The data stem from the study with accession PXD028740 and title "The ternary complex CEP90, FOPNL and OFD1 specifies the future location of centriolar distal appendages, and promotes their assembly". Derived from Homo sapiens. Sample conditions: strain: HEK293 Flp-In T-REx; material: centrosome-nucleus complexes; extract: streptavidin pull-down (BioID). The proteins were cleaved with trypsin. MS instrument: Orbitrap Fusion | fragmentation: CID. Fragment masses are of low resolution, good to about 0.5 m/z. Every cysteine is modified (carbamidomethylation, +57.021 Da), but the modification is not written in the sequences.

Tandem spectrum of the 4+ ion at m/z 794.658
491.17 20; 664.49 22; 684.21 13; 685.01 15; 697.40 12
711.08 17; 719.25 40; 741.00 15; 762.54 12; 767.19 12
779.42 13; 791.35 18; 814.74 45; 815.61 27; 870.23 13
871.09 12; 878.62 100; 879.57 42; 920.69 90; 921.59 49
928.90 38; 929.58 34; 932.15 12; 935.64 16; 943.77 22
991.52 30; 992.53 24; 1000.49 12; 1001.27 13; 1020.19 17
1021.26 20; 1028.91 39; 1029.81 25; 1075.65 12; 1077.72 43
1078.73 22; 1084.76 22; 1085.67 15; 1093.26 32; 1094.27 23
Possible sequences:
  TKNEACSSLELPNNEIRVVSMQVQTVTK | high
Elemental formula: C132H227N39O47S2
Share of listed intensity explained: 25%
Bonds covered: 3 of 27
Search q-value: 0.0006
Taxon: Homo sapiens
Precursor neutral mass: 3174.603 Da
Stretches of unproven order: T1-S7, S8-L9, E10-V19, S20-K28
Peak assignments:
491.17 20 (n/a); 664.49 22 (n/a); 684.21 13 (n/a); 685.01 15 (n/a); 697.40 12 (n/a)
711.08 17 (n/a); 719.25 40 (b19 3+); 741.00 15 (n/a); 762.54 12 (n/a); 767.19 12 (n/a)
779.42 13 (n/a); 791.35 18 (b7); 814.74 45 (n/a); 815.61 27 (n/a); 870.23 13 (n/a)
871.09 12 (n/a); 878.62 100 (b8 or y23 3+); 879.57 42 (n/a); 920.69 90 (n/a); 921.59 49 (n/a)
928.90 38 (n/a); 929.58 34 (n/a); 932.15 12 (n/a); 935.64 16 (n/a); 943.77 22 (n/a)
991.52 30 (b9); 992.53 24 (n/a); 1000.49 12 (n/a); 1001.27 13 (n/a); 1020.19 17 (n/a)
1021.26 20 (n/a); 1028.91 39 (y18 2+ or b18 2+); 1029.81 25 (n/a); 1075.65 12 (n/a); 1077.72 43 (n/a)
1078.73 22 (n/a); 1084.76 22 (n/a); 1085.67 15 (n/a); 1093.26 32 (y19 2+); 1094.27 23 (n/a)